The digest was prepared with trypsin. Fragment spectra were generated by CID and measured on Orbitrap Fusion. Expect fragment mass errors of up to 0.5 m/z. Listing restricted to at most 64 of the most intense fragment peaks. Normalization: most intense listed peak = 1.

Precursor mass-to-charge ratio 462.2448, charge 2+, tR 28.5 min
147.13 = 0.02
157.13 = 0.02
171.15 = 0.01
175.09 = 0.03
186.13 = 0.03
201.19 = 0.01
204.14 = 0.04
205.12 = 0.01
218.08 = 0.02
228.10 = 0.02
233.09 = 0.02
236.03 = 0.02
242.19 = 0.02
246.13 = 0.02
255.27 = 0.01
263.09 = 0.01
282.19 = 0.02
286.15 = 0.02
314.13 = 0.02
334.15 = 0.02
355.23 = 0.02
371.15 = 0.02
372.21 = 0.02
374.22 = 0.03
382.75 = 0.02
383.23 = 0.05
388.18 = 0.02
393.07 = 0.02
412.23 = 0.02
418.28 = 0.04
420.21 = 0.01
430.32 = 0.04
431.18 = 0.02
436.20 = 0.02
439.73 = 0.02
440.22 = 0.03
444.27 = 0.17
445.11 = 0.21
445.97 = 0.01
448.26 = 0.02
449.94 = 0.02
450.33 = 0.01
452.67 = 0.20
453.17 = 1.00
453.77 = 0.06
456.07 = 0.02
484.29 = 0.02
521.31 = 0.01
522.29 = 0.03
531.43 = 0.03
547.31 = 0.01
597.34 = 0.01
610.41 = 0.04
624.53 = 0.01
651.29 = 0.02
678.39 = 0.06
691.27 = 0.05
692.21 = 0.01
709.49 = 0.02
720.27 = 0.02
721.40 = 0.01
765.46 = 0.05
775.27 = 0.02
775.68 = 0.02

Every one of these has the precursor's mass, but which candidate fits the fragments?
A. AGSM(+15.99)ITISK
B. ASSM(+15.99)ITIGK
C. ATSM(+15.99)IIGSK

ASSM(+15.99)ITIGK, labeled B.

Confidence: confident
Peak annotations: 147.13 = y1; 186.13 = y2-H2O; 204.14 = y2; 246.13 = b3; 383.23 = y7 2+; 393.07 = b4; 418.28 = y4; 453.17 = precursor-H2O 2+; 531.43 = y5; 678.39 = y6; 765.46 = y7